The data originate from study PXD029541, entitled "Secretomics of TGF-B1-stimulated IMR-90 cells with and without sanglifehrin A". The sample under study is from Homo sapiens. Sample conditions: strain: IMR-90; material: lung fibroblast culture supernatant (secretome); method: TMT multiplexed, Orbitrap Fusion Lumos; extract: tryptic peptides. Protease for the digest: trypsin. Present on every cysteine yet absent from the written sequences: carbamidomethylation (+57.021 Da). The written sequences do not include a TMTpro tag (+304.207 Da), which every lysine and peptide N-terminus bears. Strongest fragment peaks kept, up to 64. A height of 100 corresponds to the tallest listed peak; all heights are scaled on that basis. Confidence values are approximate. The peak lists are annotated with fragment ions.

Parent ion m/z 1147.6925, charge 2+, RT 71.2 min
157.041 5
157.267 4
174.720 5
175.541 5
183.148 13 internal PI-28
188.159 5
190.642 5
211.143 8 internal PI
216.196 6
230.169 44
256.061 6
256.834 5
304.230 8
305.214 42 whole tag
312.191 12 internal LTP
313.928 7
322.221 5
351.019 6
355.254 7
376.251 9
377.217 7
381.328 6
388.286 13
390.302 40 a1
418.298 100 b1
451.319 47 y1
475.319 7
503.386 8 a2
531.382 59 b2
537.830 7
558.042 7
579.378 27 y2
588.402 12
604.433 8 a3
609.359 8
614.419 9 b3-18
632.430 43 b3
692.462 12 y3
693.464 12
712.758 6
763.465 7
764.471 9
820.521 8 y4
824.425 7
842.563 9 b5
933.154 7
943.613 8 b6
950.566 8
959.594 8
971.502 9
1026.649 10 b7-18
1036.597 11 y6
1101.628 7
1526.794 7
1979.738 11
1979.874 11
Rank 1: LLTPITTLTSEQIQK
Conf.: 99%
Other contenders: nothing close
Modified residues: only the fixed ones; Chemical formula: C91[13C]14H182N20[15N]4O31; Precursor error: -2.2 ppm; Matched intensity: 61%; Cleavages seen: 10 of 14; Taxon: Homo sapiens; Order taken from the database: P4-I5, T7-T9, S10-E11